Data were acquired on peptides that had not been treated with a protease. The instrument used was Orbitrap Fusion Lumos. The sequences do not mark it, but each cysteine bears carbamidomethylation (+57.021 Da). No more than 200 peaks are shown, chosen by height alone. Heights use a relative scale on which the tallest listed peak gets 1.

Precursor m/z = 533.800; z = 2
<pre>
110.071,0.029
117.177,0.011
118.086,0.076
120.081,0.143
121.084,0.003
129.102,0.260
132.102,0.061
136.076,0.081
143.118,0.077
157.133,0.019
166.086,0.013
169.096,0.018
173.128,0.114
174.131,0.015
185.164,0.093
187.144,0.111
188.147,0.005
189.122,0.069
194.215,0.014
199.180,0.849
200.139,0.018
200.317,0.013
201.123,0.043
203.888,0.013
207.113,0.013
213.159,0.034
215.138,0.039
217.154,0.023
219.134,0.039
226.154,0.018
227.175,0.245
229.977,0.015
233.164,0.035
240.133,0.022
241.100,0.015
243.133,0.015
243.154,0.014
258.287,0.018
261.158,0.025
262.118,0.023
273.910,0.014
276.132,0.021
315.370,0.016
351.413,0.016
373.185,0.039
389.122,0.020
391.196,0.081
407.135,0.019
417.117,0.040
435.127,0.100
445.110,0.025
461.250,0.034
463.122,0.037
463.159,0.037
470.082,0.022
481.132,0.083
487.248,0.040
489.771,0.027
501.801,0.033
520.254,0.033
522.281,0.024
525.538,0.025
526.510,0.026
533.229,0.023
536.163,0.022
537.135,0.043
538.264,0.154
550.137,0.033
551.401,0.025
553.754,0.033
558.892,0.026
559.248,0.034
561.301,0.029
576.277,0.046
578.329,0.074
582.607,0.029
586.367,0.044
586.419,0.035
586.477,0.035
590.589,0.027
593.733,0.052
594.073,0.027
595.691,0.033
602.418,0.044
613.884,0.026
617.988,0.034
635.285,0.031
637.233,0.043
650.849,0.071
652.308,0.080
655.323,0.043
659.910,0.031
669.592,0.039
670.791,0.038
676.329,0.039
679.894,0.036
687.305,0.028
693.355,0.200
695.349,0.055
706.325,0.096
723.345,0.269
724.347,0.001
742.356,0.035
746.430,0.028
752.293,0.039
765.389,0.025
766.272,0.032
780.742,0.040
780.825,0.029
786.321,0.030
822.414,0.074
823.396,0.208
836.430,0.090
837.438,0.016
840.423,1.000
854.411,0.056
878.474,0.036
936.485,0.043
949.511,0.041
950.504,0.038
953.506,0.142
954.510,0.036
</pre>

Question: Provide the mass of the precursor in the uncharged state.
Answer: 1065.585 Da, from (m/z − 1.00728) × 2.

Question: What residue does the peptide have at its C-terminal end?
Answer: Valine [V].

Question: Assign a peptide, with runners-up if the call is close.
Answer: LLFDKFNAV, 99%

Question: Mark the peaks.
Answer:
ion	m/z
y1	118.086
Imm-F	120.081
Imm-F iso1	121.084
y2	189.122
a2	199.180
b2	227.175
int. LF-CO	233.164
int. LF	261.158
int. FN	262.118
int. FDK	391.196
int. KFNA	461.250
int. FDKF	538.264
y5-NH3	561.301
y5	578.329
y6-NH3	676.329
y6	693.355
y7-H2O	822.414
y7-NH3	823.396
y7	840.423
b7	878.474
y8-NH3	936.485
b8	949.511
y8	953.506
y8 iso1	954.510

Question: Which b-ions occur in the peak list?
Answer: b2, b7 and b8.

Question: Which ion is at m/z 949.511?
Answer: m/z 949.511 = b8; the first 8 residues (LLFDKFNA), charge 1+.

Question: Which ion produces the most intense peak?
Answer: The ion y7 accounts for m/z 840.423: the last 7 residues (FDKFNAV), charge 1+.